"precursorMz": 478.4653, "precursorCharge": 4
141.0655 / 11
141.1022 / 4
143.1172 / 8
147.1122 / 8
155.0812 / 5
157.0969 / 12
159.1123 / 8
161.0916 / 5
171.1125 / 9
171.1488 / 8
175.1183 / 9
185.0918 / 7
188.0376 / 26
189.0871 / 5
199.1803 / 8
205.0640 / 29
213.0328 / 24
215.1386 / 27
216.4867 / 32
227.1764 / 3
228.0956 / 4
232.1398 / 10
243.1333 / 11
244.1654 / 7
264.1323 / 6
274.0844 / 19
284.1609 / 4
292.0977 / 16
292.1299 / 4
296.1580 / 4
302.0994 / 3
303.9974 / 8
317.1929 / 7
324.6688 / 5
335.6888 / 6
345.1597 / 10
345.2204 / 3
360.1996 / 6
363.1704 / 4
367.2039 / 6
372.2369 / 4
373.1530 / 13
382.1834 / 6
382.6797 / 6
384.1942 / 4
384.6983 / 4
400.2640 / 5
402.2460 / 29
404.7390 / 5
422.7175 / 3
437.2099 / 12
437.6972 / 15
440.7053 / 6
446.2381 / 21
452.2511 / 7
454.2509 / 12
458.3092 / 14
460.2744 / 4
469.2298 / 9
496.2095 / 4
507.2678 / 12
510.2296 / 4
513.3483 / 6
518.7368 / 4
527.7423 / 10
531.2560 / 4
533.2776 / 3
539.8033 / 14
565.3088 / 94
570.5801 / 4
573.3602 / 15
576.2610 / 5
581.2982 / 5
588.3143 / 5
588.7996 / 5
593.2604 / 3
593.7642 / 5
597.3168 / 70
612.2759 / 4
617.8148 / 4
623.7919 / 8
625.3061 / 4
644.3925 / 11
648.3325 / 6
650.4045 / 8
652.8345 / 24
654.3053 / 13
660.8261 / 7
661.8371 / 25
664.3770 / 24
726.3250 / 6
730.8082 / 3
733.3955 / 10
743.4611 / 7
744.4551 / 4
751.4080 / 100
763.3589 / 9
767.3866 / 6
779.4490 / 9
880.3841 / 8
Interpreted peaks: y1 +R at 175.1183 | y3 +AA at 317.1929 | y4 +H at 454.2509 | y5²⁺ +H at 296.1580 | y6 +G at 648.3325 | y6²⁺ at 324.6688 | y7 +D at 763.3589 | y7²⁺ at 382.1834 | y9²⁺ +YQ at 527.7423 | y10²⁺ +M at 593.2604 | y15³⁺ at 576.2610 | b2 +SP at 185.0918 | b5 +PGL at 452.2511 | b6 +C[Carbamidomethyl] at 612.2759 | b7 +N at 726.3250 | y8-H2O²⁺ at 437.2099 | y8-NH3²⁺ at 437.6972 | y9-H2O²⁺ at 518.7368 | b3-H2O at 264.1323 | a2 at 157.0969 | y10²⁺ isotope at 593.7642
Potential peptides:
1) SPPGLC[Carbamidomethyl]NMYQDGHHAAR | probable
Modified residues: carbamidomethylation on C6 | Elemental formula: C79H119N27O25S2 | Theoretical neutral mass: 1909.8312 Da | Precursor mass error: +0.5 ppm | Matched intensity: 13% | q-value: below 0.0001 | Precursor neutral mass: 1909.832 Da
Likely co-fragmented peptide: GM[Oxidation]SVYGLGR (2+, m/z 478.24): b2 at 205.0640 | y2 at 232.1398 | b3 at 292.0977 | y4 at 402.2460 | y5 at 565.3088 | y6 at 664.3770 | y7 at 751.4080

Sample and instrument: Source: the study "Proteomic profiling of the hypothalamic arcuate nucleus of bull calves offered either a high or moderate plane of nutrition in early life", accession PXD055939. The sample material stems from Bos taurus. Experimental condition: material: hypothalamic arcuate nucleus. Protease: trypsin. MS2 spectra: HCD, acquired on Q Exactive HF.